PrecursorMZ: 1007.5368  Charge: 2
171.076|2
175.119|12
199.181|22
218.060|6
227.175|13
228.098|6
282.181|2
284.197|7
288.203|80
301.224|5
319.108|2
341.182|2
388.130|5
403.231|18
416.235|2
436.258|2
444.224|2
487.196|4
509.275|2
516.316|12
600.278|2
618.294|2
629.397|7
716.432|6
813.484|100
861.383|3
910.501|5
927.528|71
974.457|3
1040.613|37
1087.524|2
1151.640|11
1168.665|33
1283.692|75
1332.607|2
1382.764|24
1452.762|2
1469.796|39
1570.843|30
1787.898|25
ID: LIGC(+57.02)TSVDQLNPSLIDIR - confident, 99%
Elemental formula: C86H148N24O29S | Share of listed intensity explained: 94% | Precursor neutral mass: 2013.059 Da | Residues whose order the peaks leave open: none
Fragment annotation: 175.119: y1 | 199.181: a2 | 218.060: GC(+57.02) internal | 227.175: b2 | 284.197: b3 | 288.203: y2 | 319.108: GC(+57.02)T internal | 403.231: y3 | 416.235: a4 | 444.224: b4 | 516.316: y4 | 629.397: y5 | 716.432: y6 | 813.484: y7 | 910.501: y8-NH3 | 927.528: y8 | 974.457: b9 | 1040.613: y9 | 1151.640: y10-NH3 | 1168.665: y10 | 1283.692: y11 | 1382.764: y12 | 1452.762: y13-NH3 | 1469.796: y13 | 1570.843: y14 | 1787.898: y16

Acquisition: Sampled organism(s): Verticillium dahliae JR2. Recorded for this sample: strain: JR2; material: mycelium; medium: potato dextrose medium; time: 72 h growth; extract: GFP-Trap affinity pull-down. Digestion: trypsin. MS used: Q Exactive HF. Multiply charged fragments may be listed at their singly charged m/z, since the data were charge-deconvoluted.